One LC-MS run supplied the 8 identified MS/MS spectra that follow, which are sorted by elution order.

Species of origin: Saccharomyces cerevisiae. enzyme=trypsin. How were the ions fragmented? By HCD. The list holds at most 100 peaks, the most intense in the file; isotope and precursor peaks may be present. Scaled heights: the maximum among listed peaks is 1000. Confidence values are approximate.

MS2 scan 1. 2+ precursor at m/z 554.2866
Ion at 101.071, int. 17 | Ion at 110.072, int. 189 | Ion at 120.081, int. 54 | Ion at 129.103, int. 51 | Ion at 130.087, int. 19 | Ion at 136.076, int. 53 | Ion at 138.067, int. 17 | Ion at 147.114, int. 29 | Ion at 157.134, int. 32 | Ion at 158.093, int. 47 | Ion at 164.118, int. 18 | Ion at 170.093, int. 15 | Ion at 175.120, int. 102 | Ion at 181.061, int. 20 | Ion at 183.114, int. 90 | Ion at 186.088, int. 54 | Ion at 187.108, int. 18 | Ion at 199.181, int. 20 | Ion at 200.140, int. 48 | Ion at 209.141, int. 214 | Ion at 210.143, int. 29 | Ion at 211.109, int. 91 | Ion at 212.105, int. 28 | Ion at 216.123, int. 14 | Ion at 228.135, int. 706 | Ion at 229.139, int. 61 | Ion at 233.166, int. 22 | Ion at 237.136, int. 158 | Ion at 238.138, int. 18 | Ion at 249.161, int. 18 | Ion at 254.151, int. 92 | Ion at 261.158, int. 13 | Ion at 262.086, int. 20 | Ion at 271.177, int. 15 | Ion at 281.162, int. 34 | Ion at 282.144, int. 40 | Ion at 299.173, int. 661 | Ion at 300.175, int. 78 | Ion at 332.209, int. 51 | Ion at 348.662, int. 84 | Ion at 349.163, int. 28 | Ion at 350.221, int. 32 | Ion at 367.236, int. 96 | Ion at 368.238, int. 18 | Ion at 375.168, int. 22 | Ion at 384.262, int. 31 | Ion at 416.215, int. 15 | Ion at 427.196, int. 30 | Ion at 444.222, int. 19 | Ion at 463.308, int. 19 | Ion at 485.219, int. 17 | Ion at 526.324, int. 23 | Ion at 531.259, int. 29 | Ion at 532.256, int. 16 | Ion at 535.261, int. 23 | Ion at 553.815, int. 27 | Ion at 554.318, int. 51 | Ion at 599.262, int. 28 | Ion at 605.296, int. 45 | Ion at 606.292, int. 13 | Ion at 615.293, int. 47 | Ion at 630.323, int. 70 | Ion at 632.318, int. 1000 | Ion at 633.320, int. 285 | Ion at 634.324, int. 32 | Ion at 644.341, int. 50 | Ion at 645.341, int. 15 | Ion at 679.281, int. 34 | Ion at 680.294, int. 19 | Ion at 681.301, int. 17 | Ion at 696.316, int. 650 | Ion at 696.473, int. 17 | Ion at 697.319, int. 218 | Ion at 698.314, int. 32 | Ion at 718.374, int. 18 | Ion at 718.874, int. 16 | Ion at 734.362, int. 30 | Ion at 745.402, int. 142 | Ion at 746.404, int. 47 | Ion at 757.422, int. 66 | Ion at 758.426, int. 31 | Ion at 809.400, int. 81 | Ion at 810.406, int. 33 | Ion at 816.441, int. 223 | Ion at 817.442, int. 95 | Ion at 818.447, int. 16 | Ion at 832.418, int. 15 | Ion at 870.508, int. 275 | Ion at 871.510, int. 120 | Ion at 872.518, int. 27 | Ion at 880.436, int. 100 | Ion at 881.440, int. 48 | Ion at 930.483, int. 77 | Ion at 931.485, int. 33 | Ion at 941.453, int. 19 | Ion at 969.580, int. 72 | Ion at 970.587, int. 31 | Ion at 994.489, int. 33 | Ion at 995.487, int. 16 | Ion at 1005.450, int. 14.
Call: LNALPNYM[Oxidation]R [high, 99%]
Explained intensity: 66%
Protein's organism: Saccharomyces cerevisiae
Peak annotations:
136.076 → Y immonium
158.093 → y1-NH3
175.120 → y1
186.088 → int(NA)
200.140 → a2
211.109 → b2-NH3
212.105 → int(PN)
228.135 → b2
229.139 → b2 iso1
271.177 → a3
281.162 → b3-H2O
282.144 → b3-NH3
299.173 → b3
300.175 → b3 iso1
348.662 → y5(2+)
349.163 → y5(2+) iso1
375.168 → int(PNY)
485.219 → y3
535.261 → y4-CH4SO
599.262 → y4
632.318 → y5-CH4SO
633.320 → y5-CH4SO iso1
634.324 → y5-CH4SO iso2
696.316 → y5
697.319 → y5 iso1
745.402 → y6-CH4SO
746.404 → y6-CH4SO iso1
809.400 → y6
810.406 → y6 iso1
816.441 → y7-CH4SO
817.442 → y7-CH4SO iso1
818.447 → y7-CH4SO iso2
880.436 → y7
881.440 → y7 iso1
930.483 → y8-CH4SO
931.485 → y8-CH4SO iso1
994.489 → y8
995.487 → y8 iso1
Probable second peptide in the scan: HVLLLSPGDR, 2+, precursor 553.82. Ions: b2 237.136, b3 350.221, y4 444.222, b4 463.308, y6 644.341, y7 757.422, y8 870.508, y9 969.580

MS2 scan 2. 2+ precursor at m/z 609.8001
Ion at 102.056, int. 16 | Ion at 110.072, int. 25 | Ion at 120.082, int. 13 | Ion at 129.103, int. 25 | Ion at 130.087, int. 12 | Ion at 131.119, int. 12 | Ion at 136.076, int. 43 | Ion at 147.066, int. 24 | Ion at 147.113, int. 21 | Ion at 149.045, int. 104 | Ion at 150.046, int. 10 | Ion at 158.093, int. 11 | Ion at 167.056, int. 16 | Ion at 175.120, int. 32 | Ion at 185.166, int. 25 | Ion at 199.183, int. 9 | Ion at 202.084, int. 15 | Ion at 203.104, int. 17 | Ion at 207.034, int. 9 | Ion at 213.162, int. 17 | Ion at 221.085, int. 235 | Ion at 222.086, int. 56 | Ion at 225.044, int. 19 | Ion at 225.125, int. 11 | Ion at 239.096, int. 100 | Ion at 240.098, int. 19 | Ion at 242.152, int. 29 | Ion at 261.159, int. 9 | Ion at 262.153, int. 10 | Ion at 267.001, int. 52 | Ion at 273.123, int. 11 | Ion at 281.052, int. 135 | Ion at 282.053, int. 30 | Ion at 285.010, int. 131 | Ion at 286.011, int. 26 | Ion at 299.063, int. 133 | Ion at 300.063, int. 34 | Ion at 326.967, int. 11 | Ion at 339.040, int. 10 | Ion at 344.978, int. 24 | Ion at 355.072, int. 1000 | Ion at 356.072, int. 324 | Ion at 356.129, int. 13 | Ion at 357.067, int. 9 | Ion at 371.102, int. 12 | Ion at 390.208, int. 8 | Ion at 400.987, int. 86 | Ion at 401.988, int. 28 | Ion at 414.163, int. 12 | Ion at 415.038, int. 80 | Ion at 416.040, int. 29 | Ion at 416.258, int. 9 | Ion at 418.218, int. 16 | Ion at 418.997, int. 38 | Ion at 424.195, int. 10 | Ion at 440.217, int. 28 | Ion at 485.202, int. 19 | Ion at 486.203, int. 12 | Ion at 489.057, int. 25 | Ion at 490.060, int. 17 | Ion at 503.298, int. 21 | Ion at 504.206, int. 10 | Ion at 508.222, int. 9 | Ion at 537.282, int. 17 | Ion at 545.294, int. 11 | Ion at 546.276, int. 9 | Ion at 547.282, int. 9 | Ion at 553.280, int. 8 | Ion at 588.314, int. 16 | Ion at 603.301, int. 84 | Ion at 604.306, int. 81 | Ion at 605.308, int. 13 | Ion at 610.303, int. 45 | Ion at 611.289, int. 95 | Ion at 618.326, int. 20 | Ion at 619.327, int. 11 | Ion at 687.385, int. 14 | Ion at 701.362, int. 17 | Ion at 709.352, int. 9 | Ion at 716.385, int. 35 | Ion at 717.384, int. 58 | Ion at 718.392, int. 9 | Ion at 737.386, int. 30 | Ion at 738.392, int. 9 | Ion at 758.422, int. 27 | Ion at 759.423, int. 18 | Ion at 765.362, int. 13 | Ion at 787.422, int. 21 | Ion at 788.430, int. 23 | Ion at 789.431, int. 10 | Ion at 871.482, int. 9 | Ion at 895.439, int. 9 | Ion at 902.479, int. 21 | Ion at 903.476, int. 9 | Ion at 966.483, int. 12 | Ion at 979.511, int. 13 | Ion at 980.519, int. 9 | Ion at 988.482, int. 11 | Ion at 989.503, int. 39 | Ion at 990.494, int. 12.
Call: ETSNALGQGWR [fairly high, 90%]
Explained intensity: 7%
Protein's organism: Saccharomyces cerevisiae
Peak annotations:
102.056 → a1
158.093 → y1-NH3
175.120 → y1
203.104 → a2
414.163 → b4-H2O
418.218 → y3
485.202 → b5-H2O
486.203 → b5-H2O iso1
546.276 → y4
603.301 → y5
716.385 → y6
787.422 → y7
988.482 → y9

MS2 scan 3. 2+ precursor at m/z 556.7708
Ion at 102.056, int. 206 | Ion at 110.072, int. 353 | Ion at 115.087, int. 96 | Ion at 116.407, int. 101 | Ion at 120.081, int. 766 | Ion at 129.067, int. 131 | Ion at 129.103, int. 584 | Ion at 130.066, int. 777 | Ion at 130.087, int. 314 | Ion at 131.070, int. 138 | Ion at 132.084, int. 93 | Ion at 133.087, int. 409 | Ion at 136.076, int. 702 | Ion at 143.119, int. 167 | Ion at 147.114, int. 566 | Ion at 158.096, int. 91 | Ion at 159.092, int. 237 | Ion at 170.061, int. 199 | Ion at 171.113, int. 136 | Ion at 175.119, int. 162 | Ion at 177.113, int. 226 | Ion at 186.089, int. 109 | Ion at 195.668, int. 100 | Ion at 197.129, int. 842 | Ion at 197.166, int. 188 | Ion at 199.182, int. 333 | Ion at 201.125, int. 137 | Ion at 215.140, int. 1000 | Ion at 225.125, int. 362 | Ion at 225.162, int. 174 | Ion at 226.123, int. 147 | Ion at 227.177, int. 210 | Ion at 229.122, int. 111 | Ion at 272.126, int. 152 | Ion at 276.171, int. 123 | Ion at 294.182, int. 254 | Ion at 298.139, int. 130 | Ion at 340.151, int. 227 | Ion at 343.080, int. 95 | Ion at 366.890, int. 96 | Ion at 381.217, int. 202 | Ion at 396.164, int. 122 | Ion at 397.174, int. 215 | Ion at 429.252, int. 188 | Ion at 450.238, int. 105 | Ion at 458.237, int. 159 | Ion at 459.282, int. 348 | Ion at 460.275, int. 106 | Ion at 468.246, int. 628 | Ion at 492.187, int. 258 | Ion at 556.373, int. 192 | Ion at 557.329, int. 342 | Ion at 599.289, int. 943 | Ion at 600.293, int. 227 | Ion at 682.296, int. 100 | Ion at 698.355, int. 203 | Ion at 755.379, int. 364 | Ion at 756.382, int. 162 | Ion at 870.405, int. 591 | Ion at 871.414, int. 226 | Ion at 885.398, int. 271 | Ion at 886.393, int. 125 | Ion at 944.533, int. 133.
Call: ELDGVMSSFK [high, 99%]
Explained intensity: 48%
Protein's organism: Saccharomyces cerevisiae
Peak annotations:
102.056 → a1
120.081 → F immonium
129.103 → y1-H2O
130.087 → y1-NH3
147.114 → y1
215.140 → a2
225.125 → b2-H2O
272.126 → int(DGV)
276.171 → y2-H2O
294.182 → y2
340.151 → b3-H2O
381.217 → y3
397.174 → b4-H2O
450.238 → y4-H2O
468.246 → y4
599.289 → y5
600.293 → y5 iso1
698.355 → y6
755.379 → y7
756.382 → y7 iso1
870.405 → y8
871.414 → y8 iso1

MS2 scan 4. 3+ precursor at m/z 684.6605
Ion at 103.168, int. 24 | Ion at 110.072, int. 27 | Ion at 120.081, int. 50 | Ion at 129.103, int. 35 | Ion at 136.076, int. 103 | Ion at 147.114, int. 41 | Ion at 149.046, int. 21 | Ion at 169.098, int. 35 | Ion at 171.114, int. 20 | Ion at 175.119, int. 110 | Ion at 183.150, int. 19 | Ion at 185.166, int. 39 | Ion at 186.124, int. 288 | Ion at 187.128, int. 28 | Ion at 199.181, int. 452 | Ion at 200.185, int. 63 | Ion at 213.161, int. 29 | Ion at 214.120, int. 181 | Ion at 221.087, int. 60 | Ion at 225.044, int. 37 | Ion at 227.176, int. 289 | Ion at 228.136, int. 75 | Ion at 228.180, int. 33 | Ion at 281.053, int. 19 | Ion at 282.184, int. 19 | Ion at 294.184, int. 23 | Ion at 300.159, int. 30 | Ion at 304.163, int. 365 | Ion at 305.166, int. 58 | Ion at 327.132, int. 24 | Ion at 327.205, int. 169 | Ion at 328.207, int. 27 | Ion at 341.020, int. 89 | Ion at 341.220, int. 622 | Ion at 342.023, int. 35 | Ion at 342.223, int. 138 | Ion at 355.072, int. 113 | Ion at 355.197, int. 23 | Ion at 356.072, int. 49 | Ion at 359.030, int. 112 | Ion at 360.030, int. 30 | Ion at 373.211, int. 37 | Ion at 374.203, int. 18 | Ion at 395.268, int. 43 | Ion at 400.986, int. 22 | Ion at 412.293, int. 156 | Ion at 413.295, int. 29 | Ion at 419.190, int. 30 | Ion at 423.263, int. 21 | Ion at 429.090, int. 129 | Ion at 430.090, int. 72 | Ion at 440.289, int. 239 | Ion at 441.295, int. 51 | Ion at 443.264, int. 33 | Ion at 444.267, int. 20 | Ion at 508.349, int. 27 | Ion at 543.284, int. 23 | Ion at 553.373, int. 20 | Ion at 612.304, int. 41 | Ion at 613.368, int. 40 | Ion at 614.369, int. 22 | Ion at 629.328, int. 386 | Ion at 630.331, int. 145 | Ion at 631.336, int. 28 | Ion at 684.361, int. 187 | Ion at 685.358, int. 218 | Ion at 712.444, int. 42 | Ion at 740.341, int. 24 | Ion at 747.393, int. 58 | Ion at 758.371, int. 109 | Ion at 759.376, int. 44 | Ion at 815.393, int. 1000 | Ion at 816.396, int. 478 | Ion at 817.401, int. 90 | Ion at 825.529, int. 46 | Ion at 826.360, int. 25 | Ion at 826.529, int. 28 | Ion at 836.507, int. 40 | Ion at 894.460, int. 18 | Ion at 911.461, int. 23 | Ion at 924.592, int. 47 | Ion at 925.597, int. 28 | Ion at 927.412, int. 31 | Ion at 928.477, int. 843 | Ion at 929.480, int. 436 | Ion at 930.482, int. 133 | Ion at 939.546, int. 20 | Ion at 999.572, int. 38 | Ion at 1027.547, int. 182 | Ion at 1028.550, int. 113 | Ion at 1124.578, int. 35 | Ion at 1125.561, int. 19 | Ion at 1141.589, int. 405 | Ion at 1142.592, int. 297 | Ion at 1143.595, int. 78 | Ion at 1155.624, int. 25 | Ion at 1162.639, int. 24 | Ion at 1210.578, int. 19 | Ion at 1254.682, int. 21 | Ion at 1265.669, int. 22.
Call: VSEELHFPSVTSGASDDFK [fairly high, 90%]
Explained intensity: 3%
Protein's organism: Saccharomyces cerevisiae
Peak annotations:
110.072 → H immonium
120.081 → F immonium
129.103 → y1-H2O
147.114 → y1
169.098 → b2-H2O
294.184 → y2
826.360 → y8
927.412 → y9
1125.561 → b10
1210.578 → y12

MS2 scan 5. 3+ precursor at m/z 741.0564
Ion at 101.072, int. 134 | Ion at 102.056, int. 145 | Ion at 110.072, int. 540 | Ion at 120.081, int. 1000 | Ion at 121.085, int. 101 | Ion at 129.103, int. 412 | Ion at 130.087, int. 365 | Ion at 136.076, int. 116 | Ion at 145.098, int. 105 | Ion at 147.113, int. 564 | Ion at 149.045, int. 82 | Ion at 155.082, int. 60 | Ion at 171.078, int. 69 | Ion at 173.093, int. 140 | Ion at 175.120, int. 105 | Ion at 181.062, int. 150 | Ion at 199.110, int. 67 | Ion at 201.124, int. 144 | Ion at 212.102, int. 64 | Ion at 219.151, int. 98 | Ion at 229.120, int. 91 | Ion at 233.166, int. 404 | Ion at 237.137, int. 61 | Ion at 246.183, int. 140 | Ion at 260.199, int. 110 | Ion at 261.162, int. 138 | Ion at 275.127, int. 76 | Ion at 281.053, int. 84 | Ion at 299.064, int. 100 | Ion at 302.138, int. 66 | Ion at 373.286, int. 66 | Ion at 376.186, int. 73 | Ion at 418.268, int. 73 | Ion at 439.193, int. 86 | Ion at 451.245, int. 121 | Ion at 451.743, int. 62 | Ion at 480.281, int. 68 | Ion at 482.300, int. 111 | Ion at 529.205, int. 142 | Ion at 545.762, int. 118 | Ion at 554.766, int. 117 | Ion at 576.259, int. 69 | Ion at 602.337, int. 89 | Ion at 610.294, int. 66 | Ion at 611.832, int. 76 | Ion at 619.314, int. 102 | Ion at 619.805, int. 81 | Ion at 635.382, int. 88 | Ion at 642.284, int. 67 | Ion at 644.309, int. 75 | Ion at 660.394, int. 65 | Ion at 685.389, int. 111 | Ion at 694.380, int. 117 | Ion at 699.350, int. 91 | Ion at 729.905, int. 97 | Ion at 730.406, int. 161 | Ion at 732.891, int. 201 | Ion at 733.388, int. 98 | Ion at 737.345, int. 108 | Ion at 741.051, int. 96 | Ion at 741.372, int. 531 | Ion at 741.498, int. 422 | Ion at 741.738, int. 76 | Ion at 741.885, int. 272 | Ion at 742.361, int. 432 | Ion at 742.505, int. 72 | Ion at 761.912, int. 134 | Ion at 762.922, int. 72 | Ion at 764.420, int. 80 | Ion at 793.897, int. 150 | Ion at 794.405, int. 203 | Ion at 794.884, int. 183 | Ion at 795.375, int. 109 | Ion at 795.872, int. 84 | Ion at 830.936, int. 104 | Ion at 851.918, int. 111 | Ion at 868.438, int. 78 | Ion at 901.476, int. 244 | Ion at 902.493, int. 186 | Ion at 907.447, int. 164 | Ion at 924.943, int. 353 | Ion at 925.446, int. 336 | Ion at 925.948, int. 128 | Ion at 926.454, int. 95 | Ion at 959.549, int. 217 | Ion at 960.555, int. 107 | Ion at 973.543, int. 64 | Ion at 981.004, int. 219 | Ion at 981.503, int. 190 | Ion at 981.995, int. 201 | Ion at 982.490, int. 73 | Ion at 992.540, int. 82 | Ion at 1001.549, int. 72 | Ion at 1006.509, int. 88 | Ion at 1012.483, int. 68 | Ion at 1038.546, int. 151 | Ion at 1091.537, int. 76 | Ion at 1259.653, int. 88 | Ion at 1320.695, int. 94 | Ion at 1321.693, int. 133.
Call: FLDSVHHAGGSIVHEFDIIK [high, 99%]
Explained intensity: 51%
Protein's organism: Saccharomyces cerevisiae
Peak annotations:
102.056 → E immonium
110.072 → H immonium
120.081 → F immonium
121.085 → F immonium iso1
129.103 → y1-H2O
130.087 → y1-NH3
147.113 → y1
201.124 → int(SI)
229.120 → int(LD)
233.166 → a2
237.137 → int(VH)
260.199 → y2
261.162 → b2
275.127 → int(HH)
302.138 → int(DSV)
373.286 → y3
376.186 → b3
439.193 → int(DSVH)
451.245 → y7(2+)
451.743 → y7(2+) iso1
529.205 → int(HEFD)
545.762 → b11-H2O(2+)
554.766 → b11(2+)
635.382 → y5
699.350 → b6
761.912 → y14(2+)
764.420 → y6
793.897 → b15(2+)
794.405 → b15(2+) iso1
901.476 → y7
907.447 → b8
924.943 → b17(2+)
925.446 → b17(2+) iso1
925.948 → b17(2+) iso2
926.454 → b17(2+) iso3
981.004 → y18(2+)
981.503 → y18(2+) iso1
1320.695 → b13
1321.693 → b13 iso1

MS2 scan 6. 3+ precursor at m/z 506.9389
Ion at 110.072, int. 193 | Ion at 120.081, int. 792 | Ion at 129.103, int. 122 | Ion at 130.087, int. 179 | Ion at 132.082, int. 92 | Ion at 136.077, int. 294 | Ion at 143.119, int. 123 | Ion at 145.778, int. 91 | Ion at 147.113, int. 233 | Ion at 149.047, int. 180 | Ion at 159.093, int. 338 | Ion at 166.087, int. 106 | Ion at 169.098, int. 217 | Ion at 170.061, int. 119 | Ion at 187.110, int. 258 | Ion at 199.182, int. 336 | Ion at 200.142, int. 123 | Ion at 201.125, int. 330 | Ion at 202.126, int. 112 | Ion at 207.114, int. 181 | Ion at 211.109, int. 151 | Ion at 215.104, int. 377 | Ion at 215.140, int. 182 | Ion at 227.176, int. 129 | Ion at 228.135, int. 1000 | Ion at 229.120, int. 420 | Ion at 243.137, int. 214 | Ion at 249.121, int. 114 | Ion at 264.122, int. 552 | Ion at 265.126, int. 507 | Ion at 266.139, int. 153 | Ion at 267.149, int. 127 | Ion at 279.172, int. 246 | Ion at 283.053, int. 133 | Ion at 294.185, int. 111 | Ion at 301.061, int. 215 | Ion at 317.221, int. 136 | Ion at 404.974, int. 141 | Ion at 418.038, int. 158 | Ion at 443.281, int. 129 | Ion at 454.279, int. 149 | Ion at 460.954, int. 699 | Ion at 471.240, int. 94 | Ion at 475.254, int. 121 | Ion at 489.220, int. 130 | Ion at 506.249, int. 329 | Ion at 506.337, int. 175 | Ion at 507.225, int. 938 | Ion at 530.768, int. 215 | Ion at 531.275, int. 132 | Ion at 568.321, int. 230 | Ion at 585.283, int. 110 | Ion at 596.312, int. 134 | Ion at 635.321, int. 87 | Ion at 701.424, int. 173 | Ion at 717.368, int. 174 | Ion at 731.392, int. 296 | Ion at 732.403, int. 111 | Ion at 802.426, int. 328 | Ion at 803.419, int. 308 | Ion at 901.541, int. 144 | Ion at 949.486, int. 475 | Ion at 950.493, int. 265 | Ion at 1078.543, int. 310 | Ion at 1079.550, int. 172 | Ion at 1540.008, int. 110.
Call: VDLLEFAYNHGIK [high, 99%]
Explained intensity: 34%
Protein's organism: Saccharomyces cerevisiae
Peak annotations:
110.072 → H immonium
120.081 → F immonium
129.103 → y1-H2O
130.087 → y1-NH3
136.077 → Y immonium
147.113 → y1
187.110 → a2
215.104 → b2
317.221 → y3
454.279 → y4
475.254 → y8(2+)
530.768 → y9-H2O(2+)
568.321 → y5
596.312 → y10(2+)
717.368 → b6
731.392 → y6
802.426 → y7
949.486 → y8
950.493 → y8 iso1
1078.543 → y9
1079.550 → y9 iso1

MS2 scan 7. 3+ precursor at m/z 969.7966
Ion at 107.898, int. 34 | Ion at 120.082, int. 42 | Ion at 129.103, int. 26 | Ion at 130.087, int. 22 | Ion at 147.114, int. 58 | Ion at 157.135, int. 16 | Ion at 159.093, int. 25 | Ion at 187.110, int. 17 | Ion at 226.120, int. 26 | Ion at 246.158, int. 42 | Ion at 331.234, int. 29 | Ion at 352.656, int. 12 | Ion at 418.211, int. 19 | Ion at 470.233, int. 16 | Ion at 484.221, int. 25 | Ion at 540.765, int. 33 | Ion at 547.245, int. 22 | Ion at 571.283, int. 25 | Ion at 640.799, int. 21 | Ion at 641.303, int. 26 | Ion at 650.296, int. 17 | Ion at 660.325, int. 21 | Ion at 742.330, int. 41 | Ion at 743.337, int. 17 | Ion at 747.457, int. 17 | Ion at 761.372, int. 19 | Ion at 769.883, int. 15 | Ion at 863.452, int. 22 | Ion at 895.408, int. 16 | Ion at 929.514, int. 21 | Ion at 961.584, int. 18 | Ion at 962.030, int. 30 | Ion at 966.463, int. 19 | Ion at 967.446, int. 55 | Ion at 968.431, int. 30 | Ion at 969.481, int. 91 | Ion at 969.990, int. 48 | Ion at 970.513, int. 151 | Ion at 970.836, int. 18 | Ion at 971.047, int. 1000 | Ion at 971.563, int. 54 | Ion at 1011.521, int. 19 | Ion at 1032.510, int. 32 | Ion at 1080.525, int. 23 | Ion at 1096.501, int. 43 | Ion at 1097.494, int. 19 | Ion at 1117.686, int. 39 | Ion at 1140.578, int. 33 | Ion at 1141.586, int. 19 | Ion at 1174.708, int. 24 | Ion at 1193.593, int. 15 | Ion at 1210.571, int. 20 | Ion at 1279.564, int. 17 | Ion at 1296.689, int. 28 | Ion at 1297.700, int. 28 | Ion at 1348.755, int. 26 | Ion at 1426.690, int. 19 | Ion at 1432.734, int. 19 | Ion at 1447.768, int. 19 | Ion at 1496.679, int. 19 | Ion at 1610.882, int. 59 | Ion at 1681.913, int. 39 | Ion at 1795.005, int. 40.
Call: M[Oxidation]HQLSEPQIMSIASELSTM[Oxidation]TIEGDAR [fairly high, 90%]
Explained intensity: 16%
Protein's organism: Saccharomyces cerevisiae
Peak annotations:
246.158 → y2
418.211 → y4
484.221 → b8(2+)
540.765 → b9(2+)
547.245 → y5
640.799 → b11-H2O(2+)
641.303 → b11-H2O(2+) iso1
660.325 → y6
742.330 → b6
743.337 → b6 iso1
761.372 → y7
967.446 → b8
1032.510 → y10-CH4SO
1080.525 → b9
1096.501 → y10
1496.679 → y14

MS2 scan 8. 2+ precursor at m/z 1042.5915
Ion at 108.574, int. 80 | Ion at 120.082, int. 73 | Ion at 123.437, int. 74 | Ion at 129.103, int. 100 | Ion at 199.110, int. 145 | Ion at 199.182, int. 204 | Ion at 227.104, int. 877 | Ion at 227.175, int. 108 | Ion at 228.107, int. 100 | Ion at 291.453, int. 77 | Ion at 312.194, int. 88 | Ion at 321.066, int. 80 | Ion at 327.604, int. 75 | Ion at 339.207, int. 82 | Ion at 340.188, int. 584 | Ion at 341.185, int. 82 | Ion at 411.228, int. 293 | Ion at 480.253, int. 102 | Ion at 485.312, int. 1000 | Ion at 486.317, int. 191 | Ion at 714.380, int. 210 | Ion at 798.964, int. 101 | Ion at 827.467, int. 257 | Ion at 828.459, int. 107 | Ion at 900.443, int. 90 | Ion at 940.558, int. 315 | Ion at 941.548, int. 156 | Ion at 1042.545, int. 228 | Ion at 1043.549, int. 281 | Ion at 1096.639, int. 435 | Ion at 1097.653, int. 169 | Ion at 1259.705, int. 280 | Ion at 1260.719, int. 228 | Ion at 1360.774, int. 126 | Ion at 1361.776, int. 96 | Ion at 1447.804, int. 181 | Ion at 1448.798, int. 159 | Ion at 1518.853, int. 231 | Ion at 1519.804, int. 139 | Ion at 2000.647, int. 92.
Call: ILPEIASTYGVLLNDPQLK [high, 99%]
Explained intensity: 75%
Protein's organism: Saccharomyces cerevisiae
Peak annotations:
129.103 → y1-H2O
199.110 → int(PE-CO)
199.182 → a2
227.104 → int(PE)
227.175 → b2
228.107 → int(PE) iso1
339.207 → int(PQL)
340.188 → int(LPE)
411.228 → int(PEIA)
485.312 → y4
486.317 → y4 iso1
714.380 → y6
827.467 → y7
940.558 → y8
1096.639 → y10
1259.705 → y11
1260.719 → y11 iso1
1360.774 → y12
1361.776 → y12 iso1
1447.804 → y13
1448.798 → y13 iso1
1518.853 → y14